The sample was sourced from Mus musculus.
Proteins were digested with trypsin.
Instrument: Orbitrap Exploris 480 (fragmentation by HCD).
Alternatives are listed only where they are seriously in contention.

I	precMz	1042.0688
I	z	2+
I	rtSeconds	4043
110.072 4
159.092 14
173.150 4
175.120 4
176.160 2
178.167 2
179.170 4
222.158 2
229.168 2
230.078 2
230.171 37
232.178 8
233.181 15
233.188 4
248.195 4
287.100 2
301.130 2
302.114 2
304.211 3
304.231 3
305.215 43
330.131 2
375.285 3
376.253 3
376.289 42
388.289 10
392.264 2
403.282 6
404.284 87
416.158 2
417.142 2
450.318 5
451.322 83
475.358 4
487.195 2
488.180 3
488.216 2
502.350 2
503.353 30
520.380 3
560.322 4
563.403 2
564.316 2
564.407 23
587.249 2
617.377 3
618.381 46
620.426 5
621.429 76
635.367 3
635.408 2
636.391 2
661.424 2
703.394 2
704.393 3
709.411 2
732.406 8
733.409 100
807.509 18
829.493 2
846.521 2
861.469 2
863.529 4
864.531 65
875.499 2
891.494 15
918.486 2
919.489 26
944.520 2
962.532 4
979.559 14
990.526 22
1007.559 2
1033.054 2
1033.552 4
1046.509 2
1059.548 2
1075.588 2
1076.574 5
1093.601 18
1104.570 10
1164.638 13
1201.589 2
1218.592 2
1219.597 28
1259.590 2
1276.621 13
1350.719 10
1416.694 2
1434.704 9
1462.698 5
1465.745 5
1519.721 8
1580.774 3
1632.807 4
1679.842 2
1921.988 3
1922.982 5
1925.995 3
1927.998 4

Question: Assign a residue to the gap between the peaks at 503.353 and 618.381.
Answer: It works out to 115.028, which fits aspartate (D) (residue mass 115.027).

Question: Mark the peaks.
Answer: Imm-W = 159.092; internal ND = 230.078; internal NDG = 287.100; internal GWG = 301.130; internal DW = 302.114; intact tag = 305.215; internal VDD = 330.131; a1 = 376.289; b1 = 404.284; internal DGWG = 416.158; internal DDW = 417.142; y1 = 451.322; a2 = 475.358; internal DWAN = 487.195; internal DDWA = 488.180; b2 = 503.353; y2 = 564.407; b3 = 618.381; y3 = 621.429; b4 = 733.409; y4 = 807.509; y5 = 864.531; a5 = 891.494; b5 = 919.489; y6-NH3 = 962.532; y6 = 979.559; b6 = 990.526; p-H2O++ = 1033.054; p-NH3++ = 1033.552; y7-H2O = 1075.588; y7-NH3 = 1076.574; y7 = 1093.601; b7 = 1104.570; y8 = 1164.638; b8-H2O = 1201.589; b8 = 1219.597; b9-NH3 = 1259.590; b9 = 1276.621; y9 = 1350.719; a10 = 1434.704; b10 = 1462.698; y10 = 1465.745; b11 = 1519.721; y11 = 1580.774; b12 = 1632.807; y12 = 1679.842

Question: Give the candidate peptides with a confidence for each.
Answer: [TMTpro]-VVDDWANDGWGLK[TMTpro]
Probability: 0.99
Lower-ranked matches: none

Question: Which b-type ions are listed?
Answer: b1, b2, b3, b4, b5, b6, b7, b8, b9, b10, b11 and b12.

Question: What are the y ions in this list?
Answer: y1, y2, y3, y4, y5, y6, y7, y8, y9, y10, y11 and y12.

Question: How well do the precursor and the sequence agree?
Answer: Theoretical m/z 1042.0588; mass error +9.6 ppm.

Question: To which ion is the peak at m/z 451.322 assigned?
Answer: Peak at m/z 451.322, assigned y1: the last residue (K), charge 1+.